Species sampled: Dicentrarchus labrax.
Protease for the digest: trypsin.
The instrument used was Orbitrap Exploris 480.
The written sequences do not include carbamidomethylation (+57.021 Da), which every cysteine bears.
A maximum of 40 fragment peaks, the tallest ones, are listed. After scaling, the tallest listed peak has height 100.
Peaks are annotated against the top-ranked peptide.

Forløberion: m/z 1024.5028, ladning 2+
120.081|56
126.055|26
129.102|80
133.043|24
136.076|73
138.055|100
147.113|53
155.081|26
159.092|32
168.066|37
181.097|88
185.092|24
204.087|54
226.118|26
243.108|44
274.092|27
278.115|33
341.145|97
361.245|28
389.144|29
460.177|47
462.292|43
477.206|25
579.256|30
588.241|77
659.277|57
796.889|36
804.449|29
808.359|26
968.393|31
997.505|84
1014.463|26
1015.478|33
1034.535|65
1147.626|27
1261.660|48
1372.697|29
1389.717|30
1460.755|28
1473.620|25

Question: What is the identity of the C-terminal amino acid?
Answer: K, lysine.

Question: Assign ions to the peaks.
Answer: y1-H2O+ 129.102, Imm-Y 136.076, y1+ 147.113, a2+ 155.081, internal-NQ 243.108, internal-YN 278.115, y3+ 361.245, b4+ 460.177, y4+ 462.292, internal-AYNQ 477.206, b5+ 588.241, b6+ 659.277, b9+ 1014.463, y9+ 1034.535, y10+ 1147.626, y11+ 1261.660, y12-NH3+ 1372.697, y12+ 1389.717, y13+ 1460.755, b13+ 1473.620

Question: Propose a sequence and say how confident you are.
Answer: [-17.0265]-QAYNQAQNINTDEITTLK
Certainty: 0.99

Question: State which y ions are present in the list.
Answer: y1, y3, y4, y9, y10, y11, y12 and y13.

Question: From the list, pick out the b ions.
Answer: b4, b5, b6, b9 and b13.

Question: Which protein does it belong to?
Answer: Apolipoprotein A-I (LOC127362115, A0A8P4GDQ8), residues 218 to 235.

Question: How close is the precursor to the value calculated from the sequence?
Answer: Computed m/z 1024.5002, giving +2.6 ppm error.